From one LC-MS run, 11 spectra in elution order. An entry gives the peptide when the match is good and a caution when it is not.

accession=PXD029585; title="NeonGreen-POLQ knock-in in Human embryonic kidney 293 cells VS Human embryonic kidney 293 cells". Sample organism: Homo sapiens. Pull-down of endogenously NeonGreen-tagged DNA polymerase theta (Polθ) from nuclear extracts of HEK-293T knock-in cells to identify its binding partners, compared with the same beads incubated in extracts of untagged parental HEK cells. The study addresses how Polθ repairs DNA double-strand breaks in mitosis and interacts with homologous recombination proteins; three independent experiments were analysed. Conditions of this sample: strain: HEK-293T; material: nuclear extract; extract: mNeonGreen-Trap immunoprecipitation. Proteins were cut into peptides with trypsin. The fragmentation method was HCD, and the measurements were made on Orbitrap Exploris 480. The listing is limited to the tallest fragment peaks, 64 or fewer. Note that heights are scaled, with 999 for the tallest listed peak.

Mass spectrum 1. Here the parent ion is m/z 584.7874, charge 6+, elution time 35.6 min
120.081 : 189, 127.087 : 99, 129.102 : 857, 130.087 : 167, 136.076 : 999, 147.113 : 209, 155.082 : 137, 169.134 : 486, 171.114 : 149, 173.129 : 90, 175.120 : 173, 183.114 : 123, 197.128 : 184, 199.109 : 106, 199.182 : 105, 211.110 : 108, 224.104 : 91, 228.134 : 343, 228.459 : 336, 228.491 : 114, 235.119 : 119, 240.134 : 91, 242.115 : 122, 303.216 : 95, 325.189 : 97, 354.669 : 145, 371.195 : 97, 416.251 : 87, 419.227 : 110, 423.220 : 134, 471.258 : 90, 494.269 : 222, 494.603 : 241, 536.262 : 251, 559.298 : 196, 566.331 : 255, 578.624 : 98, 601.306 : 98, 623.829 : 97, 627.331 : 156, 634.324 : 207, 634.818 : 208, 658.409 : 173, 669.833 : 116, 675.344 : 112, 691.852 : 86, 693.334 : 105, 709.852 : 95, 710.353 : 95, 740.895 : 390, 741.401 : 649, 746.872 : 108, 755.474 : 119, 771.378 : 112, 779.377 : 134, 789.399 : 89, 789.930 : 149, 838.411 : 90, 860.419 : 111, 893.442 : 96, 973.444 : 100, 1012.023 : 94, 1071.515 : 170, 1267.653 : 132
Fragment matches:
y1: 147.113
y4: 419.227
y6: 627.331
y10: 1071.515
y10^2: 536.262
y12: 1267.653
y12^2: 634.324
y12^3: 423.220
y16^2: 838.411
y19^2: 1012.023
y24^3: 860.419
b2: 228.134
b3: 325.189
y1-18: 129.102
y1-17: 130.087
b2-17: 211.110
int. PGS-18: 224.104
int. PGS: 242.115
immonium Y: 136.076
Potential peptides: {"LNPVPGSYPTQSCHPHLSPSHPVSQTQHASGQK": 0.90}

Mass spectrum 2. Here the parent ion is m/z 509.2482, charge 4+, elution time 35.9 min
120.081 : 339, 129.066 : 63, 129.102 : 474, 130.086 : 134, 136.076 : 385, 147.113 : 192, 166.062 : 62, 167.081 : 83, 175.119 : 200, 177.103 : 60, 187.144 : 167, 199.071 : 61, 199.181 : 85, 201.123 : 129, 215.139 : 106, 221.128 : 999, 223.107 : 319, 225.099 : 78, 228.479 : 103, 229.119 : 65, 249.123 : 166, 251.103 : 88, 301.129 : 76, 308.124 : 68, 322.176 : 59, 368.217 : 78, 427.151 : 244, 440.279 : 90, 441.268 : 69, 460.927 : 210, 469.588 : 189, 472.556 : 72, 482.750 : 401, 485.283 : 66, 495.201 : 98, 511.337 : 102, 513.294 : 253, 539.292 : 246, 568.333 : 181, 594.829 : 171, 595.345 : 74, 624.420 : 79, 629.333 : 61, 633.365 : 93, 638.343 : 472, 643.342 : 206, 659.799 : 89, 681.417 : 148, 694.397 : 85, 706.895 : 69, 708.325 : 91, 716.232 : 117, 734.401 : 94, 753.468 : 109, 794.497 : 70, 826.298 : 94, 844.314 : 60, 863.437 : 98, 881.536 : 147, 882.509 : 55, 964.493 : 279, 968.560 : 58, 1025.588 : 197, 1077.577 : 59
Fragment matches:
y1: 147.113
y6: 734.401
y8: 964.493
y8^2: 482.750
y9: 1077.577
y9^2: 539.292
b8: 844.314
y1-18: 129.102
y1-17: 130.086
b5-18: 495.201
b8-18: 826.298
a3: 301.129
Potential peptides: {"QPCPSESDIITEEDKSKK": 0.90}
Likely also present: TFSYGSSLIQHRK, charge 3, m/z 508.60; its peaks: b2 249.123, y4 568.333, y5 681.417, y6 794.497, y7 881.536, y8 968.560, y9 1025.588

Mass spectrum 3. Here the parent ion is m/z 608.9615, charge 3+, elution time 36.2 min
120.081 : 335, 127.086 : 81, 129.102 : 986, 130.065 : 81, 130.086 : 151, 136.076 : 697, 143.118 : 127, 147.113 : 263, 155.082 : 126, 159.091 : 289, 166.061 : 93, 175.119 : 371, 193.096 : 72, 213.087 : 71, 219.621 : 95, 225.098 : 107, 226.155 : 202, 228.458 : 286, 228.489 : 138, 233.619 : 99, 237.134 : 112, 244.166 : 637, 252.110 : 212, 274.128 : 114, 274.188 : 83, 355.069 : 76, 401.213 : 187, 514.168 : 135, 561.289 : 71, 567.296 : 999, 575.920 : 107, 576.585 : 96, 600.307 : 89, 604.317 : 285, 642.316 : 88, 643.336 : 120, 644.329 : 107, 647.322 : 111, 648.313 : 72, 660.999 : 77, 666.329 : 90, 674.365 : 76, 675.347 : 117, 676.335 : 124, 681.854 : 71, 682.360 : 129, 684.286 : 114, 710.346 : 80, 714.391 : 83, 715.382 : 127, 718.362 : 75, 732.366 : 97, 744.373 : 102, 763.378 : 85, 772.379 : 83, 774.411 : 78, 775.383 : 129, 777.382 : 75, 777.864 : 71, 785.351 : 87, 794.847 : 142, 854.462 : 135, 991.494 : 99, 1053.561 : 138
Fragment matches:
y1: 147.113
y2: 244.166
y8: 854.462
b2: 252.110
b4: 514.168
b6: 684.286
y1-18: 129.102
y1-17: 130.086
y2-18: 226.155
immonium W: 159.091
Potential peptides: {"HNM[+15.9949]DIGTWDNKGPVPK": 0.90}

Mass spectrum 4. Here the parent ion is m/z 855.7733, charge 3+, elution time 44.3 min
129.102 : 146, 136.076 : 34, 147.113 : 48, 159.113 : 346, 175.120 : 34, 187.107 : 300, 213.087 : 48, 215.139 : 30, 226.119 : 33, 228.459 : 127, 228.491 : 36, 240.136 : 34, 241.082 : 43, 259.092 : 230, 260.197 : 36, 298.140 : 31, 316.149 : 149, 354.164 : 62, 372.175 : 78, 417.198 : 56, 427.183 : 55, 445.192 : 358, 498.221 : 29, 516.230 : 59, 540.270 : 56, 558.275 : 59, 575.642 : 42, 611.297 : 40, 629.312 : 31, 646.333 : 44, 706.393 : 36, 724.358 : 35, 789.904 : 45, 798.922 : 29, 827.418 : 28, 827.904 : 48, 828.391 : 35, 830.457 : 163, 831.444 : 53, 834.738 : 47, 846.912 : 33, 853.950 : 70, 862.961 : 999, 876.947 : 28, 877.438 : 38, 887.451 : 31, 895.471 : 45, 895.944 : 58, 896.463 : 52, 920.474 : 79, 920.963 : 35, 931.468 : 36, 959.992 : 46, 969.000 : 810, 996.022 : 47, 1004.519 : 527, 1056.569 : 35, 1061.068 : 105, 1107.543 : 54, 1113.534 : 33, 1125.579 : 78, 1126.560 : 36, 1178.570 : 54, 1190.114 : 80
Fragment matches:
y1: 147.113
y2: 260.197
y8: 830.457
y10: 1056.569
y13^2: 706.393
y16^2: 862.961
y17^2: 920.474
y18^2: 969.000
y19^2: 1004.519
y20^2: 1061.068
y21^2: 1125.579
y22^2: 1190.114
b2: 187.107
b3: 316.149
b4: 445.192
b5: 558.275
b6: 629.312
y1-18: 129.102
y16-18^2: 853.950
y18-18^2: 959.992
b3-18: 298.140
b4-18: 427.183
b5-18: 540.270
b6-18: 611.297
a2: 159.113
a4: 417.198
int. PD: 213.087
int. TL: 215.139
int. EE-18: 241.082
int. EE: 259.092
int. EEI-18: 354.164
int. EEI: 372.175
Potential peptides: {"SVEEIAPDPSEAKRPEPPSTSTLK": 0.99}

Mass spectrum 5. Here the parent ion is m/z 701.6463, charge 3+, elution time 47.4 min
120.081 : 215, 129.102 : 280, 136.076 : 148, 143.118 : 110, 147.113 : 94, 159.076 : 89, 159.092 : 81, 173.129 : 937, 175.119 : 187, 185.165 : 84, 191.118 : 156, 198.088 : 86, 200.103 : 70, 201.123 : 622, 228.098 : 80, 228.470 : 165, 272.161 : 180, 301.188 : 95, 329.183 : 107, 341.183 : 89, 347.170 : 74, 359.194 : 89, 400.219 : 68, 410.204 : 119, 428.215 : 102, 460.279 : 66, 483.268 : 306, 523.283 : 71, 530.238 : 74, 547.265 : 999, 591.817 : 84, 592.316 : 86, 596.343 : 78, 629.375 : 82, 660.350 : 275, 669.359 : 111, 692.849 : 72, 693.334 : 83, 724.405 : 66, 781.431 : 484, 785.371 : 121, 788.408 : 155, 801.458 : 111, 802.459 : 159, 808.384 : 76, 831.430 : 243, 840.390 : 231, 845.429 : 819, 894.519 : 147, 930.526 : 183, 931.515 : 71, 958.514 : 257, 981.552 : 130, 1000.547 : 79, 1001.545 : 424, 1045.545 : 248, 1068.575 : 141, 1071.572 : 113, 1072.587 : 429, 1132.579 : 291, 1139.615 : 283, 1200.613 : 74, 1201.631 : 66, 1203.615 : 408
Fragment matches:
y1: 147.113
y7: 840.390
b3: 347.170
y1-18: 129.102
a2: 191.118
immonium F: 120.081
immonium Y: 136.076
Potential peptides: {"AFQLEEGEETEPDCKYSK": 0.60}
Likely also present: TVASSLGQIPM[+15.9949]QR, charge 2, m/z 702.37; its peaks: y1 175.119, b2 201.123, b3 272.161, b4 359.194, y4 547.265, y5 660.350, y6 788.408, y7 845.429, y8 958.514, y9 1045.545, y10 1132.579, y11 1203.615

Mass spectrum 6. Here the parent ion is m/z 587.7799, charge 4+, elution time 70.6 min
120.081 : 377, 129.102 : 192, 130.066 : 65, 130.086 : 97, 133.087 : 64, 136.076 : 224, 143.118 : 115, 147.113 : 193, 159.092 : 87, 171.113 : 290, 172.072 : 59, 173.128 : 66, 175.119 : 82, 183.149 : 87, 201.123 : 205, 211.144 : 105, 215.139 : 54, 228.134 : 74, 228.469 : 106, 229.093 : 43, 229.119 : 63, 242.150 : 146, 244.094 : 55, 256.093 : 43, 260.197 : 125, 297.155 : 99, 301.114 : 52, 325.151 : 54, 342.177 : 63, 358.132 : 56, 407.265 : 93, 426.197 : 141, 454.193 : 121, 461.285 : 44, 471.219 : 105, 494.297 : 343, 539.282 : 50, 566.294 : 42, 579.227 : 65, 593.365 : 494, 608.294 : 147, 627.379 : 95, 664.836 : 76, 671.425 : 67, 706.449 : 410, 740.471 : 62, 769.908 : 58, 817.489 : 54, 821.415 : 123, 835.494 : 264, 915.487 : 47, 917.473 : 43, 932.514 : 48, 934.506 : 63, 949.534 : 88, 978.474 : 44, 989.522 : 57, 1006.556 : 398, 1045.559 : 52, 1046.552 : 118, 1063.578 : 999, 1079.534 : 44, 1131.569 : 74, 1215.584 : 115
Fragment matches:
y1: 147.113
y3: 461.285
y5: 671.425
y7: 915.487
y9: 1131.569
y9^2: 566.294
y1-18: 129.102
y1-17: 130.086
immonium F: 120.081
immonium W: 159.092
Potential peptides: {"AFHGWNEFDISEDEPLWKK": 0.90}

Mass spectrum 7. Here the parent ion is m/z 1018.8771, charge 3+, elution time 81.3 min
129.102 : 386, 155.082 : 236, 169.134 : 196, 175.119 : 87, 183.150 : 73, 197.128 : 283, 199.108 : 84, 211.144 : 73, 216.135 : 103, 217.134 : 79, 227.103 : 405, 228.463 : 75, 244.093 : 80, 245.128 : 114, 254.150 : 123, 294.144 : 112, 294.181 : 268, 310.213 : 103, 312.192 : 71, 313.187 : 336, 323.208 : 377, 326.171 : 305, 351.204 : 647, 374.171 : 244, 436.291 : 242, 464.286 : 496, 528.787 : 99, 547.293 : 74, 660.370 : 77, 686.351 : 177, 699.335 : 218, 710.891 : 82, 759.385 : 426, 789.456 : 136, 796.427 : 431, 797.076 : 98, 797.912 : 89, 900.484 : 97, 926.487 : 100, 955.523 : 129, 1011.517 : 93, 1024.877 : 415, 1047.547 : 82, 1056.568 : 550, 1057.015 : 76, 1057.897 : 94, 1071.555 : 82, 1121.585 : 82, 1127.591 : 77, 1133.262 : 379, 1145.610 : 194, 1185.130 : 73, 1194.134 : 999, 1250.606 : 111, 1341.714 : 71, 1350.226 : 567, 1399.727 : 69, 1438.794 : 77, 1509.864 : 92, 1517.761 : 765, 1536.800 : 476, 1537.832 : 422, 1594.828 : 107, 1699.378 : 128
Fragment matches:
y1: 175.119
y11: 1250.606
y14: 1517.761
y14^2: 759.385
b9: 955.523
b10: 1056.568
b10^2: 528.787
b14: 1438.794
b14-18^2: 710.891
b23-17^2: 1145.610
int. VPG: 254.150
int. ITP-18: 294.181
int. ITP: 312.192
Potential peptides: {"[+42.0106]-ATRVEVGSITPLTAVPGLGEMGKEETLTR": 0.60}

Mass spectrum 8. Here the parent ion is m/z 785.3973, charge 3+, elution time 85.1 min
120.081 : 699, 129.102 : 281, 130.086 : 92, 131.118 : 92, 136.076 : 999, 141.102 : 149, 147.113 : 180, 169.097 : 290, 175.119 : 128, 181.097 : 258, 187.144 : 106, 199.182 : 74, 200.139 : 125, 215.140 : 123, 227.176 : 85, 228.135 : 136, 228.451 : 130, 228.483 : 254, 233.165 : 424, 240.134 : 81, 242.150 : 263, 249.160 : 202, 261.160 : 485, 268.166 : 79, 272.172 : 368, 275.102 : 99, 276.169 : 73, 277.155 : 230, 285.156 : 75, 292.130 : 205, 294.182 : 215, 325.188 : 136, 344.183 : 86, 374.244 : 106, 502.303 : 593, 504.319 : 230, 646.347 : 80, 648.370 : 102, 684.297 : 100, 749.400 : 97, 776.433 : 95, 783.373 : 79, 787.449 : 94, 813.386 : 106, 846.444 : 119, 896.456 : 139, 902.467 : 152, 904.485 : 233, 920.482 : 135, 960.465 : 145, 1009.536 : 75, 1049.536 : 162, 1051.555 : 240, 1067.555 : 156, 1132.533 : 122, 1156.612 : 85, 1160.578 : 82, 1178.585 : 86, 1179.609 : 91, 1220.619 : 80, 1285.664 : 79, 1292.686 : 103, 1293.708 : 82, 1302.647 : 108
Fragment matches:
y1: 175.119
y2: 276.169
y6: 813.386
y7: 960.465
y9: 1220.619
b2: 292.130
y6-64: 749.400
y9-64: 1156.612
y10-64: 1285.664
b2-17: 275.102
int. TLE: 344.183
immonium F: 120.081
immonium Y: 136.076
Potential peptides: {"YQTLELEKEFLFNM[+15.9949]YLTR": 0.90}

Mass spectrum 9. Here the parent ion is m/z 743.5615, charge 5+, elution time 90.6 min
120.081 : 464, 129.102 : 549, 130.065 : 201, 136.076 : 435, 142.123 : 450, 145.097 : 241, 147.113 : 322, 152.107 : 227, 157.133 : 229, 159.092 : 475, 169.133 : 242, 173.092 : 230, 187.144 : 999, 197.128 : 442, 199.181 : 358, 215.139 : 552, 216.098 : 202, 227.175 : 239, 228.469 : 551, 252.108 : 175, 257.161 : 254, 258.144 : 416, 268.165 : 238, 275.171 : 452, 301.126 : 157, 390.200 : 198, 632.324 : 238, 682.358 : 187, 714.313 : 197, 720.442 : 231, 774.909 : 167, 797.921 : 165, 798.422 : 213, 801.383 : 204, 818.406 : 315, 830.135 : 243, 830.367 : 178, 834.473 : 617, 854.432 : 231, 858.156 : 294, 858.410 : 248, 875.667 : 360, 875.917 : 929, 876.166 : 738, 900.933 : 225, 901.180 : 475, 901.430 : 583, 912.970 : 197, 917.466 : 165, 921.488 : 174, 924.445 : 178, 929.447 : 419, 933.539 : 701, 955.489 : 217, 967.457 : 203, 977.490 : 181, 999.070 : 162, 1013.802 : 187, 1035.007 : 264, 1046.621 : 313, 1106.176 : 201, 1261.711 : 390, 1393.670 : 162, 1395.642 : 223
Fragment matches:
y1: 147.113
y2: 275.171
y3: 390.200
y5: 632.324
y6: 818.406
y7: 917.466
y12^2: 797.921
y14^2: 912.970
y15^2: 977.490
y16^2: 1035.007
y23^2: 1393.670
y23^3: 929.447
y24^3: 967.457
b2: 215.139
y1-18: 129.102
y2-18: 257.161
y2-17: 258.144
y6-17: 801.383
b2-18: 197.128
b3-18: 268.165
a2: 187.144
immonium F: 120.081
immonium Y: 136.076
immonium W: 159.092
y12^2+i: 798.422
Potential peptides: {"LTALDYHNPAGFNCKDETEFRNFIVWLEDQK": 0.90}
Likely also present: LISQIVSSITASLR, charge 2, m/z 744.44; its peaks: b2 227.175, y8 834.473, y9 933.539, y10 1046.621, y12 1261.711

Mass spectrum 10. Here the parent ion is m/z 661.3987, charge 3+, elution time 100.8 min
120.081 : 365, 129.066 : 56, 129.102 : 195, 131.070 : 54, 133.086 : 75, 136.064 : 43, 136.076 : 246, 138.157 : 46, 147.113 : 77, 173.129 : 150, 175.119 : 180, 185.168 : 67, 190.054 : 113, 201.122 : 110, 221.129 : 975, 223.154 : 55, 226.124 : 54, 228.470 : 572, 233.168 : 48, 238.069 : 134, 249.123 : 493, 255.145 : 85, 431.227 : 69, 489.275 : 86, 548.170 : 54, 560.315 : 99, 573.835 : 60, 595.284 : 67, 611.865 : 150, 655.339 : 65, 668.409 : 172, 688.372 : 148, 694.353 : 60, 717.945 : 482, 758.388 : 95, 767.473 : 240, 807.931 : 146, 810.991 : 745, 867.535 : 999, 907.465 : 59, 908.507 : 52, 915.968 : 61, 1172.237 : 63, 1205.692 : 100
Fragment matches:
y1: 175.119
y10^2: 611.865
y11^2: 668.409
y12^2: 717.945
y13^2: 767.473
y14^2: 810.991
y15^2: 867.535
b2: 249.123
y2-17: 255.145
y10-17: 1205.692
b4-18: 431.227
a2: 221.129
int. LS-28: 173.129
int. LS: 201.122
immonium F: 120.081
Potential peptides: {"TFLSVVLPRLETLLQPR": 0.90}

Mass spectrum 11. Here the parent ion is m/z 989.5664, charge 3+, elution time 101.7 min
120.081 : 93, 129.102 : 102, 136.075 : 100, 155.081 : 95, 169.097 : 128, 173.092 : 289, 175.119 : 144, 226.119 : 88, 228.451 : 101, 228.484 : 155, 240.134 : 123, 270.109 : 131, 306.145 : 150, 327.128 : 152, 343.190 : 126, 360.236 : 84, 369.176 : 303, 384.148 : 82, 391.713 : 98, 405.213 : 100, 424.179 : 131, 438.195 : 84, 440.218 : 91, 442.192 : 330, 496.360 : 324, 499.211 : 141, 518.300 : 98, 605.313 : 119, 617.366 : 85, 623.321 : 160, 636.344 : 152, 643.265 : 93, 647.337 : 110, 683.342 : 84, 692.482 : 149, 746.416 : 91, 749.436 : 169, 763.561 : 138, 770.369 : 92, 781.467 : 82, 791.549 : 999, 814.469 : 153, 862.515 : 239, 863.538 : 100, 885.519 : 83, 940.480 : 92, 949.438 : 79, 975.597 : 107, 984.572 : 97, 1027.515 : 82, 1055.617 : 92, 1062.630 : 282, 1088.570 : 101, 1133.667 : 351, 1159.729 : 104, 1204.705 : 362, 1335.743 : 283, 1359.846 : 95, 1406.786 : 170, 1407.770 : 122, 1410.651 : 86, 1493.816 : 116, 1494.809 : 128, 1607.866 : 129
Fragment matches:
y1: 175.119
y3: 360.236
y5: 636.344
y6: 749.436
y7: 862.515
y8: 975.597
y9: 1062.630
y10: 1133.667
y11: 1204.705
y12: 1335.743
y13: 1406.786
y14: 1493.816
y15: 1607.866
y21^2: 1088.570
b4: 496.360
b6: 692.482
b7: 791.549
b11: 1159.729
b13: 1359.846
int. PG: 155.081
int. PGVD: 369.176
immonium F: 120.081
y14+i: 1494.809
Potential peptides: {"RLLIPVVPGVDSLNSAMAASILLFEGKR": 0.99}